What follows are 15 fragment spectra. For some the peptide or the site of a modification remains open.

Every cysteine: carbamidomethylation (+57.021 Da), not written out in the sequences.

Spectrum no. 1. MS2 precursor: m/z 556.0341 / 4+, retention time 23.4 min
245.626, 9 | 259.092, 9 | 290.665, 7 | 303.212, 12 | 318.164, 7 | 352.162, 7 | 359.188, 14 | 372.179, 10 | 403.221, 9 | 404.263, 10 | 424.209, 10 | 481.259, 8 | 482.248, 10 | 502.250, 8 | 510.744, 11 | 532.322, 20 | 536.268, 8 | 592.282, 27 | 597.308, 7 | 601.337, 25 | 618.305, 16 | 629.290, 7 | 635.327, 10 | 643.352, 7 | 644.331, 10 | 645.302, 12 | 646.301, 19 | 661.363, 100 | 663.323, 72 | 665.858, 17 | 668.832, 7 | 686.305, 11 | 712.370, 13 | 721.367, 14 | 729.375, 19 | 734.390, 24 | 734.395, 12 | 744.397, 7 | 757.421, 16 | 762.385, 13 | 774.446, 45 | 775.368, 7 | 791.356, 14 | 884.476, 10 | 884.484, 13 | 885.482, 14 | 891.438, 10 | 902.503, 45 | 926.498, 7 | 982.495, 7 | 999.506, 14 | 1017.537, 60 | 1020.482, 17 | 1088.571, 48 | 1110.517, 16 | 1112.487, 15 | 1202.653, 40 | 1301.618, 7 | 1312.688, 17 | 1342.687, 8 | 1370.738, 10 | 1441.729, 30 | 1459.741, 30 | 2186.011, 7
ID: [Gln->pyro-Glu]-QKHSQAVEELADQLEQTKR, very high
Mods: cyclisation to pyroglutamate on the N-terminus; Theoretical neutral mass: 2220.1135 Da; Matched intensity: 72%; Bonds covered: 13 of 18; Residues the ladder does not order: Q1-Q5, K18-R19
Interpreted peaks: y2 = 303.212; y3 = 404.263; y4 = 532.322; y5 = 661.363; y6 = 774.446; y7 = 902.503; y8 = 1017.537; y9 = 1088.571; y10^2 = 601.337; y11^2 = 665.858; y12 = 1459.741; b5 = 592.282; b6 = 663.323; b7 = 762.385; b8 = 891.438; b9 = 1020.482; b9^2 = 510.744; y5-H2O = 643.352; y5-NH3 = 644.331; y6-NH3 = 757.421; y7-H2O = 884.484; y7-NH3 = 885.482; y8-H2O = 999.506; y9-NH3^2 = 536.268; y11-H2O = 1312.688; y12-H2O = 1441.729; y12-H2O^2 = 721.367; y17-H2O^2 = 982.495; b3-H2O = 359.188; b6-H2O = 645.302; b6-NH3 = 646.301; b12-H2O = 1301.618; a6 = 635.327; a7 = 734.395; internal EE = 259.092; internal EEL = 372.179

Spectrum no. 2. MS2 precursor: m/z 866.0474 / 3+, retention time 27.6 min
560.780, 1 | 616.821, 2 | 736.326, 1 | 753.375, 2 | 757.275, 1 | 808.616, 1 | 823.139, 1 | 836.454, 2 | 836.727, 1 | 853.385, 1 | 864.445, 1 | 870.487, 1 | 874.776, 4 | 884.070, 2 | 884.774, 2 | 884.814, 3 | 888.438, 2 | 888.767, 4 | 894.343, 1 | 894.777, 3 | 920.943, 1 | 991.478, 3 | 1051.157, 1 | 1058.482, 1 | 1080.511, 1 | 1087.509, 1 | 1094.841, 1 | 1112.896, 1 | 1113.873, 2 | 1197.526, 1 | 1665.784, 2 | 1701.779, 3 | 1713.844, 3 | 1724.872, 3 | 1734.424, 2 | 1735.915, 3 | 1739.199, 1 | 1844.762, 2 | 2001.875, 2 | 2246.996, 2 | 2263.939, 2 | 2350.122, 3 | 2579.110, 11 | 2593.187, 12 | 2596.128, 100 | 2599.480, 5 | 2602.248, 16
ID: WYDEYHPEEDLQHTASDFVSK, high
Mods: none; Theoretical neutral mass: 2595.1190 Da; Matched intensity: 51%; Bonds covered: 7 of 20; Residues the ladder does not order: W1-Y2, D3-Y5, P7-D10, L11-Q12, H13-T14, A15-F18, V19-K21
Interpreted peaks: y7 = 753.375; y9 = 991.478; y11^2 = 616.821; y19 = 2246.996; b5 = 757.275; b6 = 894.343; b18 = 2263.939; prec = 2596.128

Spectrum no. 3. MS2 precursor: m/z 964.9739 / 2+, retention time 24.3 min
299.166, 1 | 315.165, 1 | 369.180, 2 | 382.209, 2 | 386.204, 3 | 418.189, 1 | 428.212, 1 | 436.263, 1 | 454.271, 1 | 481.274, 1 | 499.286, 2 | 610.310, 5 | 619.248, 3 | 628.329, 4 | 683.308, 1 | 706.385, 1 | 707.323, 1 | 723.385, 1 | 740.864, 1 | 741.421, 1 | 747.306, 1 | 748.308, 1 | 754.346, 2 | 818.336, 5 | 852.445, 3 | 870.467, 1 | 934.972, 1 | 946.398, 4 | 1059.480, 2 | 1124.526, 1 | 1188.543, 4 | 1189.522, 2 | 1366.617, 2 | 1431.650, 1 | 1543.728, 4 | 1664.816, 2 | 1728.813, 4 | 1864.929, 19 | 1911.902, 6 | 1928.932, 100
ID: TVNALEIELQAQHCM[Oxidation]R, very high
Mods: oxidation on M15; Theoretical neutral mass: 1927.9244 Da; Matched intensity: 79%; Bonds covered: 11 of 15; Residues the ladder does not order: T1-V2, H13-R16
Interpreted peaks: y4 = 619.248; y5 = 747.306; y6 = 818.336; y7 = 946.398; y8 = 1059.480; y9 = 1188.543; y12 = 1543.728; y14 = 1728.813; b3 = 315.165; b4 = 386.204; b5 = 499.286; b6 = 628.329; b7 = 741.421; b8 = 870.467; y3-CH4SO = 418.189; y5-CH4SO = 683.308; y6-CH4SO = 754.346; y9-CH4SO = 1124.526; y11-NH3^2 = 707.323; y14-CH4SO = 1664.816; b4-NH3 = 369.180; b5-H2O = 481.274; b6-H2O = 610.310; b8-H2O = 852.445; prec = 1928.932; internal NALE = 428.212

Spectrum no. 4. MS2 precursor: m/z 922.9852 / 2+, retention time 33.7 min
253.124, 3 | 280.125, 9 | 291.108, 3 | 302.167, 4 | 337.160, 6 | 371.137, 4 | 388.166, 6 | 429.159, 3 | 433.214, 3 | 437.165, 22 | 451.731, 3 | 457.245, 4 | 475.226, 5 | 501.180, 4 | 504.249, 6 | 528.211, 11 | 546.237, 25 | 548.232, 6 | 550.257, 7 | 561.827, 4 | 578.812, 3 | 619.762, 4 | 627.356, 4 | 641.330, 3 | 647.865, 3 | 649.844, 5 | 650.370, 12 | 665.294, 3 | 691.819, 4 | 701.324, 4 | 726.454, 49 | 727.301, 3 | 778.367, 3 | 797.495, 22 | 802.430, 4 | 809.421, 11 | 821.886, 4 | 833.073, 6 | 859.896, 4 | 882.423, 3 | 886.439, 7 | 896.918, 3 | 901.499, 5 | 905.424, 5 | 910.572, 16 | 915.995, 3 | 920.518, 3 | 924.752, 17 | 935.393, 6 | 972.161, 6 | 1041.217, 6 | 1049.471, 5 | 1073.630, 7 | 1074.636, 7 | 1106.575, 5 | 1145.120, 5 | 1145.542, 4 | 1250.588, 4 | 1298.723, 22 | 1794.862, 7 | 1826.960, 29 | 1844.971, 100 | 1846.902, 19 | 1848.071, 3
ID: QVCGTPEYIAPEVILR, high
Mods: only the fixed ones; Theoretical neutral mass: 1843.9502 Da; Matched intensity: 45%; Bonds covered: 7 of 15; Residues the ladder does not order: Q1-V2, G4-T5, P6-E7, P11-R16
Interpreted peaks: y6 = 726.454; y7 = 797.495; y8 = 910.572; y9 = 1073.630; y11^2 = 650.370; y14^2 = 809.421; b3 = 388.166; b5 = 546.237; b8 = 935.393; b3-NH3 = 371.137; prec = 1844.971; y9 13C = 1074.636

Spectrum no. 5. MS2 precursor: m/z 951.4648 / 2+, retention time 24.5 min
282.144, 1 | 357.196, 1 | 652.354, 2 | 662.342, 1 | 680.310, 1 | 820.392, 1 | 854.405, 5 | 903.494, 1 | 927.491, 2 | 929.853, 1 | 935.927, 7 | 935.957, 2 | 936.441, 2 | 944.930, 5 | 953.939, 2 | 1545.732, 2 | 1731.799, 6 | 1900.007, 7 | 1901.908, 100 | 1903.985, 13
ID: VAWVSHDSTVCLVDADK, high
Mods: only the fixed ones; Theoretical neutral mass: 1900.8989 Da; Matched intensity: 69%; Bonds covered: 4 of 16; Residues the ladder does not order: V1-A2, V4-S5, H6-V10, C11-K17
Interpreted peaks: y7 = 820.392; y12^2 = 680.310; y14 = 1545.732; y15 = 1731.799; b3 = 357.196; b6-H2O = 662.342; prec = 1901.908

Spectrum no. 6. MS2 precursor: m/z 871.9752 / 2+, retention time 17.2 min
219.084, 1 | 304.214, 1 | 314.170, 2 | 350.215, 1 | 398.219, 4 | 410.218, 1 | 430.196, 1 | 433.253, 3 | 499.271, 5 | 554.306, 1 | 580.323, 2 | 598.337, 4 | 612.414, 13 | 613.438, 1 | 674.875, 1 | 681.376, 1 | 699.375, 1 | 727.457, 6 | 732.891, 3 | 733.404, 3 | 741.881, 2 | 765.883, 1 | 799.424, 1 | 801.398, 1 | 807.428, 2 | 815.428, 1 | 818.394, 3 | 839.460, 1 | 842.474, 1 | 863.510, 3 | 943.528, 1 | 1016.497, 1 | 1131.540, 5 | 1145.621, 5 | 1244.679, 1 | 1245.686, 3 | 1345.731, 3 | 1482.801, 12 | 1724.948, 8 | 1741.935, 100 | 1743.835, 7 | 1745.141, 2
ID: IFHTVTTTDDPVIRK, very high
Mods: none; Theoretical neutral mass: 1741.9363 Da; Matched intensity: 32%; Bonds covered: 10 of 14; Residues the ladder does not order: P11-K15
Interpreted peaks: y5 = 612.414; y6 = 727.457; y7 = 842.474; y8 = 943.528; y10 = 1145.621; y11 = 1244.679; y12 = 1345.731; y13 = 1482.801; y14^2 = 815.428; b3 = 398.219; b4 = 499.271; b5 = 598.337; b6 = 699.375; b9 = 1016.497; b10 = 1131.540; y13-H2O^2 = 732.891; b5-H2O = 580.323; b6-H2O = 681.376

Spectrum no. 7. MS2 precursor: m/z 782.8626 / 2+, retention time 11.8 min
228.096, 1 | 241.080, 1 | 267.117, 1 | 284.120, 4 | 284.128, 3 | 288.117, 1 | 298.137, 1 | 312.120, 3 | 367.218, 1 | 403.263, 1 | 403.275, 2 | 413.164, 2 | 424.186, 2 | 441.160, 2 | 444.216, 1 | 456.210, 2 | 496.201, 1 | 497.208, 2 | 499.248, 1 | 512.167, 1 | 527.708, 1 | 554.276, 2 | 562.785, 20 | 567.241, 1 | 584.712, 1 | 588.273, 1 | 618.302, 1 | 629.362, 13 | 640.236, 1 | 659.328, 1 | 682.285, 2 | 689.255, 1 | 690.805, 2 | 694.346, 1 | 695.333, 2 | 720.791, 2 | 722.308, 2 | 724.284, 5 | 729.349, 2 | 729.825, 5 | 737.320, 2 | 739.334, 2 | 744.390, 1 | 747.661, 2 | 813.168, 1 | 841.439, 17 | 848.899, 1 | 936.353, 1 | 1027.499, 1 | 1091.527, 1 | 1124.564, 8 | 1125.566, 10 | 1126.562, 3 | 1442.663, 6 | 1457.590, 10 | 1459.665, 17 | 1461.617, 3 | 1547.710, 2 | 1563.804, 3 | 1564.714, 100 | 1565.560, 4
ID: [Gln->pyro-Glu]-QEAEPGEPDPEQKK, very high
Mods: cyclisation to pyroglutamate on the N-terminus; Theoretical neutral mass: 1563.7053 Da; Matched intensity: 67%; Bonds covered: 8 of 13; Residues the ladder does not order: Q1-E2, G6-E7, P10-E11, Q12-K14
Interpreted peaks: y3 = 403.263; y5 = 629.362; y6 = 744.390; y7 = 841.439; y9 = 1027.499; y10 = 1124.564; y10^2 = 562.785; b2 = 241.080; b3 = 312.120; b4 = 441.160; b7 = 724.284; b9 = 936.353; y10-NH3^2 = 554.276; y11-H2O^2 = 618.302; a3 = 284.128; a4 = 413.164; prec = 1564.714; internal AEP = 298.137; internal PGEPD = 496.201; internal PDPEQ = 567.241; internal PDPEQK = 695.333; y10 13C = 1125.566; y10 13C2 = 1126.562

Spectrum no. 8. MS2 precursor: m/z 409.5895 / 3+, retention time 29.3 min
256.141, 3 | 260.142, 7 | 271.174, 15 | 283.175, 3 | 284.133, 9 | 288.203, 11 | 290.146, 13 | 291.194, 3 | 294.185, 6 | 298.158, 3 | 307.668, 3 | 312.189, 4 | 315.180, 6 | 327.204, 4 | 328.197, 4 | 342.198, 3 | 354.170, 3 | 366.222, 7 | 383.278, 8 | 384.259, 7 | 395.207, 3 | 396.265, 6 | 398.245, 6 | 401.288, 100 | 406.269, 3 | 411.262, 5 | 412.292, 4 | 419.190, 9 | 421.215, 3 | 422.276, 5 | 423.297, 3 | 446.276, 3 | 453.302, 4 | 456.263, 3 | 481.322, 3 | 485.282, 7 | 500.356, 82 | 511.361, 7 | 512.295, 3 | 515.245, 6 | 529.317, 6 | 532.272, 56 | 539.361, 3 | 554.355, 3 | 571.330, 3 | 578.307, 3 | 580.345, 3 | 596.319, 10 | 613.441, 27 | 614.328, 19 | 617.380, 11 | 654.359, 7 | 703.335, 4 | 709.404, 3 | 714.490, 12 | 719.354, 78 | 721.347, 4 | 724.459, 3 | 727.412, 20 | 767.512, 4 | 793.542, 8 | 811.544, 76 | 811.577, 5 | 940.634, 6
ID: TWKPTLVILR, very high
Mods: none; Theoretical neutral mass: 1225.7547 Da; Matched intensity: 55%; Bonds covered: 6 of 9; Residues the ladder does not order: T1-K3, L9-R10
Interpreted peaks: y2 = 288.203; y3 = 401.288; y4 = 500.356; y5 = 613.441; y6 = 714.490; y7 = 811.544; y7^2 = 406.269; b5 = 614.328; b5^2 = 307.668; b6 = 727.412; y2-NH3 = 271.174; y3-H2O = 383.278; y3-NH3 = 384.259; y9-H2O^2 = 554.355; b5-H2O = 596.319; b6-H2O = 709.404; a2 = 260.142; internal WK = 315.180; internal KPT = 327.204; internal PTLV = 411.262

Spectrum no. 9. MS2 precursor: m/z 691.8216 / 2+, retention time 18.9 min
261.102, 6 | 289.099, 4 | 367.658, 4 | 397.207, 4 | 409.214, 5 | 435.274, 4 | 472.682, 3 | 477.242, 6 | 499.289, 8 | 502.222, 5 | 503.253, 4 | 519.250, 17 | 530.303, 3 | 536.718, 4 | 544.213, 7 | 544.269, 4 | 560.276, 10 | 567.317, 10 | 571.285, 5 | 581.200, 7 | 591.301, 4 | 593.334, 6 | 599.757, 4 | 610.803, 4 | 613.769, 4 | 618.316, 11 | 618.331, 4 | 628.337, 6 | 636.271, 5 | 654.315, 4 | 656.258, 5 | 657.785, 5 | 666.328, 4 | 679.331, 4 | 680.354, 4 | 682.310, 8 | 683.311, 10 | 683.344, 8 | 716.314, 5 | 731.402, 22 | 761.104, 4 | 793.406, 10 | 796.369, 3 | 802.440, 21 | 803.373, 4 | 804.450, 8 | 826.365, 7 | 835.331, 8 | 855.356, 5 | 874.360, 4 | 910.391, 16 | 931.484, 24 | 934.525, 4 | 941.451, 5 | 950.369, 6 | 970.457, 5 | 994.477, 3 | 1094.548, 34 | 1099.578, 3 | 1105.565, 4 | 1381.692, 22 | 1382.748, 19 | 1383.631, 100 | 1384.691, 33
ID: CQYEALVETNR, very high
Mods: only the fixed ones; Theoretical neutral mass: 1381.6296 Da; Matched intensity: 27%; Bonds covered: 6 of 10; Residues the ladder does not order: C1-Q2, E8-R11
Interpreted peaks: y4 = 519.250; y5 = 618.316; y6 = 731.402; y7 = 802.440; y8 = 931.484; y9 = 1094.548; b2 = 289.099; b4 = 581.200; y4-NH3 = 502.222; a2 = 261.102; prec-NH3^2 = 683.311

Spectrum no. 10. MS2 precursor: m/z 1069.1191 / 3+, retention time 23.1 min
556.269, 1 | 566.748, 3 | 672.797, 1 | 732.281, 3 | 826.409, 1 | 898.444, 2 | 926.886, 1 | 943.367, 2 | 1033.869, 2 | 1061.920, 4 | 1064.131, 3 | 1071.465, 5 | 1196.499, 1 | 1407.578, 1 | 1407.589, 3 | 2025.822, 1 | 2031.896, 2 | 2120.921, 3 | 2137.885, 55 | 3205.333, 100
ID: TPGAAASGAAAASEDGSCGCLPNPGTFEECHR, low
Interpreted peaks: y9^2 = 566.748; b7 = 556.269; b11 = 826.409; prec = 3205.333

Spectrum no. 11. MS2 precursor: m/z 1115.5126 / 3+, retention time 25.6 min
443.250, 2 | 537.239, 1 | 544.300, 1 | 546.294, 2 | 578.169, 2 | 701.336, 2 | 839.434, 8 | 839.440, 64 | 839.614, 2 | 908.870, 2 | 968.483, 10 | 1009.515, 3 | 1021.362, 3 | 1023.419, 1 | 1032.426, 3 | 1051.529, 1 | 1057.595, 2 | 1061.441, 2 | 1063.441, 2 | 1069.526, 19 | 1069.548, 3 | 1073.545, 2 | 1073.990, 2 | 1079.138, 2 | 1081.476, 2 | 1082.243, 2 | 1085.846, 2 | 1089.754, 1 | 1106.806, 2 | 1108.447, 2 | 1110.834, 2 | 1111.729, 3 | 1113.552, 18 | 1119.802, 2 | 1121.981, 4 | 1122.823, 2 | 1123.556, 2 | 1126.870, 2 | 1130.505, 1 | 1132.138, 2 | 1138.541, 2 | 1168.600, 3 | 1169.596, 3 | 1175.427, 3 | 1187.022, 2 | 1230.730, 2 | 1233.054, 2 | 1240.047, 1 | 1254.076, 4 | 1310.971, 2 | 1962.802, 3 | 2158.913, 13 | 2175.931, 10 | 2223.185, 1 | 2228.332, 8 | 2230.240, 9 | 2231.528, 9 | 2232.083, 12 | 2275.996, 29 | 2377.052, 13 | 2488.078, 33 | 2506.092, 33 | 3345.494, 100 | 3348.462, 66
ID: RVTLDTEEDEEEEEEETLVTEPPTAGSPGR, low
Interpreted peaks: y9 = 839.434; y10 = 968.483; y11 = 1069.526; y12 = 1168.600; b16 = 1962.802; b17^2 = 1032.426; b19 = 2275.996; b20 = 2377.052; b21 = 2506.092; y11-H2O = 1051.529; b15-NH3^2 = 908.870; b17-H2O^2 = 1023.419; b18-H2O = 2158.913; b21-H2O = 2488.078; internal ETLV = 443.250; y12 13C = 1169.596

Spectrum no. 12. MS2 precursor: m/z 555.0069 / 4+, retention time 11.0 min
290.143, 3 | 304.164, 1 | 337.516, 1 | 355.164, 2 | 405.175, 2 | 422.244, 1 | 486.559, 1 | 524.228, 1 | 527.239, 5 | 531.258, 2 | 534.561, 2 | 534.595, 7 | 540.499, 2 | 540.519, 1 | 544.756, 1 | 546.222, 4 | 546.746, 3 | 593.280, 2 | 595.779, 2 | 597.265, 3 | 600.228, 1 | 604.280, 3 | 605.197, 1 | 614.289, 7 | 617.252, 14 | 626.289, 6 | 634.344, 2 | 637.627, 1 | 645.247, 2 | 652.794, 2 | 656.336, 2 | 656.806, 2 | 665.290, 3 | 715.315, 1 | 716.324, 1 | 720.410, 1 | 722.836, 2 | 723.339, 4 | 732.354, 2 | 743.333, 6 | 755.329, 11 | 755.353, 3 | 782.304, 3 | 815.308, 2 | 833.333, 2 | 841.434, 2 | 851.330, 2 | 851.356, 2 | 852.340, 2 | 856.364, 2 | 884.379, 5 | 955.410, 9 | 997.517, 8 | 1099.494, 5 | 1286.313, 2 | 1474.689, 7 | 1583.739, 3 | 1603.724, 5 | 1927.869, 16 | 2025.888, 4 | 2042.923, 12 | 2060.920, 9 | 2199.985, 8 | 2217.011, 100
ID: RLGGDDEERESSLRPDDDR, high
Mods: none; Theoretical neutral mass: 2216.0054 Da; Matched intensity: 60%; Bonds covered: 8 of 18; Residues the ladder does not order: L2-D6, E8-L13, P15-D16
Interpreted peaks: y2 = 290.143; y3 = 405.175; y5 = 617.252; y12 = 1474.689; y13 = 1603.724; y18 = 2060.920; b6 = 614.289; b7 = 743.333; b13^2 = 722.836; b17 = 1927.869; b18 = 2042.923; y5-NH3 = 600.228; y6-H2O = 755.353; b6-NH3 = 597.265; b14-NH3 = 1583.739; b18-NH3 = 2025.888; prec = 2217.011; b13^2 13C = 723.339

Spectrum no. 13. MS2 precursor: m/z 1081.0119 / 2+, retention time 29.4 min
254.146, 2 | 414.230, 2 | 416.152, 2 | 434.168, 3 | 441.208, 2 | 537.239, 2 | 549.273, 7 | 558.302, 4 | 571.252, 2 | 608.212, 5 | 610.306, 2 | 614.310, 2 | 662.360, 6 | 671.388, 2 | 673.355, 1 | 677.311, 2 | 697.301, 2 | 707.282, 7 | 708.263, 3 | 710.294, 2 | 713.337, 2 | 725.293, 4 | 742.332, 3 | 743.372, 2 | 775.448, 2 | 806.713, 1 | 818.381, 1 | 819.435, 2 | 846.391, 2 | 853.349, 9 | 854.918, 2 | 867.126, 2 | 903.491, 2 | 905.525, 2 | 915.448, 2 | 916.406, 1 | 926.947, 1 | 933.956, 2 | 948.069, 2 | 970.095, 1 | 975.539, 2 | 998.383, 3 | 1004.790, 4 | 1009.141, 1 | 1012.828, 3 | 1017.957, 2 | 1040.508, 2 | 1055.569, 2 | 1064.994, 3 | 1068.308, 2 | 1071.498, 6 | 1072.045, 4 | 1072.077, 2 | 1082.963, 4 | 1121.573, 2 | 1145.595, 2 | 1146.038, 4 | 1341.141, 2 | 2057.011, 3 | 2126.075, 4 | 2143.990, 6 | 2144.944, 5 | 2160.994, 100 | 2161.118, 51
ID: NYCSTVQYGNAQIIECLK, high
Mods: only the fixed ones; Theoretical neutral mass: 2159.9980 Da; Matched intensity: 47%; Bonds covered: 7 of 17; Residues the ladder does not order: N1-V6, G9-A11, E15-K18
Interpreted peaks: y4 = 549.273; y5 = 662.360; y6 = 775.448; y7 = 903.491; y10 = 1145.595; b6 = 725.293; b7 = 853.349; y16-NH3^2 = 933.956; b5-H2O = 608.212; b6-H2O = 707.282; b6-NH3 = 708.263; a6 = 697.301; prec = 2160.994

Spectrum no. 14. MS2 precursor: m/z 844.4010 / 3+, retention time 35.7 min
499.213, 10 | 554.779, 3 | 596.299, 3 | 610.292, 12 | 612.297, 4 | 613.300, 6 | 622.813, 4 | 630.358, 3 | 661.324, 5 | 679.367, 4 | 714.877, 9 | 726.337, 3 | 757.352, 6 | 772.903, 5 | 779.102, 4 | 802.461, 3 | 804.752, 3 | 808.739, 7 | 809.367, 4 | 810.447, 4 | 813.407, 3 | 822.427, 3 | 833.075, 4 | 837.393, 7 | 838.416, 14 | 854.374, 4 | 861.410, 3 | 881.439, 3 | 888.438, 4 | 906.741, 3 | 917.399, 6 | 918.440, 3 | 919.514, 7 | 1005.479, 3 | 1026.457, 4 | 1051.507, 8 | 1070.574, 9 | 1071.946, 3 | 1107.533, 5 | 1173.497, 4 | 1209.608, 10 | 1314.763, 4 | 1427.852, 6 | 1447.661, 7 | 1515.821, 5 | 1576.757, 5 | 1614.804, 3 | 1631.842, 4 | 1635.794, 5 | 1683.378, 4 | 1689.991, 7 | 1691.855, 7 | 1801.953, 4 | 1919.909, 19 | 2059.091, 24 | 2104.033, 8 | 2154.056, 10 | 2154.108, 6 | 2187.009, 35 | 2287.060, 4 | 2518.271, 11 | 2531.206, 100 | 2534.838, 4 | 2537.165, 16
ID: SPQDALPLGHLDIADACFSYQGR, high
Mods: only the fixed ones; Theoretical neutral mass: 2530.1911 Da; Matched intensity: 39%; Bonds covered: 10 of 22; Residues the ladder does not order: S1-D4, P7-L8, G9-D12, D15-A16, S19-R23
Interpreted peaks: y5 = 610.292; y6 = 757.352; y7 = 917.399; y17 = 1919.909; y19 = 2104.033; b5 = 499.213; b6 = 612.297; b8 = 822.427; b12^2 = 622.813; b13^2 = 679.367; b14^2 = 714.877; b16 = 1614.804; prec-H2O^3 = 838.416; prec = 2531.206

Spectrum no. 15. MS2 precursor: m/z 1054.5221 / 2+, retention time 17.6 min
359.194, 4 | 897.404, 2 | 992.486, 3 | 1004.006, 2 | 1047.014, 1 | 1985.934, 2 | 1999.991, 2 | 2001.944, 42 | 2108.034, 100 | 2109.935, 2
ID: ATVHDNKDGTYAVTYIPDK, low
Interpreted peaks: y3 = 359.194; prec = 2108.034

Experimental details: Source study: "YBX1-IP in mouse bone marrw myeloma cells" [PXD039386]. The analysed material came from Mus musculus. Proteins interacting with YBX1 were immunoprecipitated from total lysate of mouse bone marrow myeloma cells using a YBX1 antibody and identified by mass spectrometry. Recorded for this sample: material: bone marrow myeloma cells; treatment: immunoprecipitation with anti-YBX1 antibody; extract: YBX1 immunoprecipitate, in-gel trypsin digest. The protease here was trypsin. The fragmentation method was CID, and the measurements were made on Q Exactive HF.